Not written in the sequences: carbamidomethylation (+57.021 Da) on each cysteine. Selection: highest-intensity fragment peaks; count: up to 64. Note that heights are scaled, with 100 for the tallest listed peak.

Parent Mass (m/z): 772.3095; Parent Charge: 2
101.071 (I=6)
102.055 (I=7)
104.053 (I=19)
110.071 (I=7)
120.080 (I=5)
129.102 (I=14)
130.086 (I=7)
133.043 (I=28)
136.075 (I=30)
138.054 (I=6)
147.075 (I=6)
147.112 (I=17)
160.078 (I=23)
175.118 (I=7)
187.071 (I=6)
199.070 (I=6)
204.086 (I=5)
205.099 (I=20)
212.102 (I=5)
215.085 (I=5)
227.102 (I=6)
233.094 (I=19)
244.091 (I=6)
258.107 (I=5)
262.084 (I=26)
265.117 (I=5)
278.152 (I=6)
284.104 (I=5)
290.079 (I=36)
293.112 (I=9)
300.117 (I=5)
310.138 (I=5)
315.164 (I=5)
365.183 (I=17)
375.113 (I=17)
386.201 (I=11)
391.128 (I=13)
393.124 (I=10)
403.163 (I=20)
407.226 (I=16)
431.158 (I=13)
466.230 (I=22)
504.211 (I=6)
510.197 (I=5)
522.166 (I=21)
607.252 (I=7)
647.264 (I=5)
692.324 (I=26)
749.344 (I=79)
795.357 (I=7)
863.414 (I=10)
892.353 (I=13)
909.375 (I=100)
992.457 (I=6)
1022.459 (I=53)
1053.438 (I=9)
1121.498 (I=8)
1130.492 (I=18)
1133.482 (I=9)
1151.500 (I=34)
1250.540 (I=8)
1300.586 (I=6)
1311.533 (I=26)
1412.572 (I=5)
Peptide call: MTCELCGPETSMK
Conf.: 0.90
Calculated mass: 1542.6187 Da
Mass error: -9.2 ppm
Explained intensity: 71%
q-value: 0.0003
From protein: Uncharacterized protein LOC116291117 (LOC116291117, A0A6P8HCD2)
Measured neutral mass: 1542.604 Da
Matched peaks:
mz,ion
102.055,immonium E
104.053,immonium M
129.102,y1-H2O
130.086,y1-NH3
133.043,immonium C(cam)
147.112,y1
205.099,a2
215.085,b2-H2O
227.102,int(PE)
233.094,b2
262.084,int(TC)
278.152,y2
290.079,int(CE)
365.183,y3
375.113,b3-H2O
391.128,int(TCE)
393.124,b3
403.163,int(CEL)
466.230,y4
504.211,int(TCEL)
522.166,b4
647.264,y11-H2O²⁺
692.324,y6
749.344,y7
892.353,y8-NH3
909.375,y8
1022.459,y9
1133.482,y10-H2O
1151.500,y10
1311.533,y11
1412.572,y12

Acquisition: The sample derives from Actinia fragacea. Protease for the digest: trypsin. Recorded on Q Exactive HF.